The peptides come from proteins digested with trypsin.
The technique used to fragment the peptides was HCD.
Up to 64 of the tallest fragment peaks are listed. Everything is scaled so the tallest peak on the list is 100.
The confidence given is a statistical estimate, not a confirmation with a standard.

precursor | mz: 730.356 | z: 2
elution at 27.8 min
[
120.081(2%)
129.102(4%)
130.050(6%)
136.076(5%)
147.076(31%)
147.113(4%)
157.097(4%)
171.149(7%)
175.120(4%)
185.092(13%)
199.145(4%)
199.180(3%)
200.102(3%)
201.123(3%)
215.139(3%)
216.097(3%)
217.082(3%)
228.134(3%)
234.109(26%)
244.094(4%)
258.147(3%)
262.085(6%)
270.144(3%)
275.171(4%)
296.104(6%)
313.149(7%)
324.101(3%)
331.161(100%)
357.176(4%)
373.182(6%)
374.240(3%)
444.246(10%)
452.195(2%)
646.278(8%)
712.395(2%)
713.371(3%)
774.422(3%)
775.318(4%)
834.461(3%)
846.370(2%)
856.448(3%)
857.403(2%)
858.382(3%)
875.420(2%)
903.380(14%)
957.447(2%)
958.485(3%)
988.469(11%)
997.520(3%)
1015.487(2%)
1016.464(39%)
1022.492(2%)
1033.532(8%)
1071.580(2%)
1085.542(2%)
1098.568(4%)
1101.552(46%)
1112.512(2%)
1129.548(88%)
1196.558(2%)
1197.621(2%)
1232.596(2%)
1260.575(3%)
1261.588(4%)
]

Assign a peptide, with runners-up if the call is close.
RTDGTDEAGIIPSQ 99%

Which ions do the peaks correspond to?
y1-NH3 130.05; y1 147.08; int PS-CO 157.10; int PS 185.09; y2-H2O 216.10; y2-NH3 217.08; y2 234.11; y3-H2O 313.15; y3 331.16; b3 373.18; y4 444.25; b9²⁺ 452.20; b6 646.28; b7 775.32; b9 903.38; a10 988.47; b10 1016.46; a11 1101.55; b11-NH3 1112.51; b11 1129.55

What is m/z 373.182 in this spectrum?
The identity of the m/z 373.182 peak is b3: the first 3 residues (RTD), charge 1+.

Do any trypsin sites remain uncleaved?
1 left uncut: after R1.

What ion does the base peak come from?
The m/z 331.161 peak is y3, meaning the last 3 residues (PSQ), charge 1+.